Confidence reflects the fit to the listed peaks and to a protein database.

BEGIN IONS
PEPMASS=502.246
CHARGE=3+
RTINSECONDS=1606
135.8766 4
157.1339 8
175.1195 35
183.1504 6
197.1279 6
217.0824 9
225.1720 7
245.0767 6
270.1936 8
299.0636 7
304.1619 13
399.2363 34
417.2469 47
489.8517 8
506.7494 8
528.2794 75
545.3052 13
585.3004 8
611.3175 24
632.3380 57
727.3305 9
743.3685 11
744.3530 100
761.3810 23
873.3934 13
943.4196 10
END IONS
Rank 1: RLEETDESQLER
Reliability: almost certain
Modifications: none
Monoisotopic mass: 1503.7165 Da
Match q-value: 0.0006
Protein: Titin (Ttn, A2ASS6)
Residues: 1448-1459
Organism: Mus musculus
Neutral mass: 1503.716 Da
Explained peaks:
744.3530,b6
528.2794,b4
632.3380,y5
417.2469,y3
175.1195,y1
399.2363,b3
611.3175,b5-H2O
761.3810,y6
304.1619,y2
545.3052,y4
873.3934,b7
743.3685,y6-H2O
727.3305,b6-NH3
217.0824,int TD
270.1936,b2
245.0767,int DE

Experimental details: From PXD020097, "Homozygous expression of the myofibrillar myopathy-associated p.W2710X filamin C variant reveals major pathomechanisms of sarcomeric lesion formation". The sample analysed here came from Mus musculus. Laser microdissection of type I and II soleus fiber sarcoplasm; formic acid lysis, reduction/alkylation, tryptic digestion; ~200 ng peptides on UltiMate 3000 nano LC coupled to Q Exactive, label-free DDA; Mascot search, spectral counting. Experimental condition: material: soleus muscle fiber sarcoplasm, laser-microdissected; extract: tryptic digest. Enzyme: trypsin. Source instrument: Q Exactive.